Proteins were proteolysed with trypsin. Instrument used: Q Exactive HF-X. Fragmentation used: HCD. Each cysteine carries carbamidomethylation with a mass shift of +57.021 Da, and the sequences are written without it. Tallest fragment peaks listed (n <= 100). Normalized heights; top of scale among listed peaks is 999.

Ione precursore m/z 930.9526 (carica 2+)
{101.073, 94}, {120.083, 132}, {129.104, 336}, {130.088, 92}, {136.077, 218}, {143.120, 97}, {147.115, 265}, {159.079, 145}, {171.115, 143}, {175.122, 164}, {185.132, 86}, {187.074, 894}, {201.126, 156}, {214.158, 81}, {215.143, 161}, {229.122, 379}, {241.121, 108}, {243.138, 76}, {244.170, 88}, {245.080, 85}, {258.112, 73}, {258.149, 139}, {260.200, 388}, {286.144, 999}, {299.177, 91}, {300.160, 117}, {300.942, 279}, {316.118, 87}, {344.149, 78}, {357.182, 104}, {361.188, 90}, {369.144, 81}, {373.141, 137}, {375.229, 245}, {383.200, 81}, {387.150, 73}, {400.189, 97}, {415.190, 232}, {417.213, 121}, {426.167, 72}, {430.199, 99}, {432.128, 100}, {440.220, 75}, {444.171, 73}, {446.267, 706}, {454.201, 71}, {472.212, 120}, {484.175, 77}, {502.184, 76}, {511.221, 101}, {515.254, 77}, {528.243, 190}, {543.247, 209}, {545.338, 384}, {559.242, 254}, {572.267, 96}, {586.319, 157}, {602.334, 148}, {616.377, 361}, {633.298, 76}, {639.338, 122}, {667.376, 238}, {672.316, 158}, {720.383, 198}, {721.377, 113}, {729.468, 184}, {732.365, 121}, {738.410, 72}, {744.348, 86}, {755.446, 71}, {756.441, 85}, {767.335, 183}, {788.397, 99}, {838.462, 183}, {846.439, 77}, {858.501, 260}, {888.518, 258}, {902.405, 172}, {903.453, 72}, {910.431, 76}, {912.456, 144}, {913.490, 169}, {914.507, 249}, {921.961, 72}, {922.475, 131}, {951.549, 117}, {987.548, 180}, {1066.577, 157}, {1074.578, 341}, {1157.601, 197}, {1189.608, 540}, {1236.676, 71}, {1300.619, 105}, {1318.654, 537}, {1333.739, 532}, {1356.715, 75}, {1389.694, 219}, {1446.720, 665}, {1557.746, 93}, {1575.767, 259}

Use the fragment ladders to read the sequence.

The precursor is at m/z 930.9526, its charge is 2+, and its neutral mass is 1859.891 Da.

For the y series, read from the C-terminus and start from water plus a proton (19.018):
y1 147.115: +128.097 = K
y2 260.200: +113.085 = L/I
y3 375.229: +115.029 = D
y4 446.267: +71.038 = A
y5 545.338: +99.071 = V
y6 616.377: +71.039 = A
y7 729.468: +113.091 = L/I
y8 858.501: +129.033 = E
y9 987.548: +129.047 = E
y10 1074.578: +87.030 = S
y11 1189.608: +115.030 = D
y12 1318.654: +129.046 = E
y13 1389.694: +71.040 = A
y14 1446.720: +57.026 = G
y15 1575.767: +129.047 = E
The gap from the last y ion to the whole peptide (MH+) is 285.13, which corresponds to a gap that could be E + R, or V + W

We read the b series from the N-terminus, starting from a proton (1.007):
b? 187.074: +186.067 = a gap that could be W, or A + D, or E + G
b? 286.144: +99.070 = V
b? 415.190: +129.046 = E
b? 472.212: +57.022 = G
b? 543.247: +71.035 = A

From these steps alone: (186.067 Da)VEGAEDSEELAVADLK. Each L may be isoleucine.

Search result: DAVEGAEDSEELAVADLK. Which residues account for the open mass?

186.067 Da is DA, whose residues add up to 186.064.
The whole peptide comes to 1859.864 Da, against 1859.891 measured.

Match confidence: very strong, 99%
Fragment annotation:
b3 286.14
b2 187.07
y4 446.27
y14 1446.72
y11 1189.61
y12 1318.65
y2 260.20
y5 545.34
int(VE) 229.12
y6 616.38
y10 1074.58
y1-H2O 129.10
y1 147.12
y8 858.50
y15 1575.77
y3 375.23
b4 415.19
y13 1389.69
b6 543.25
y7 729.47
y9 987.55
int(EL-CO) 215.14
int(VE-CO) 201.13
a2 159.08
int(AV) 171.12
a3 258.15
int(GAED) 373.14
b5 472.21
int(AVE) 300.16
int(AVEG) 357.18
int(AV-CO) 143.12
y15-H2O 1557.75
y1-NH3 130.09
int(AED) 316.12
int(LA) 185.13
int(ED) 245.08
a6 515.25
int(EL) 243.14
int(EGA) 258.11
b5-H2O 454.20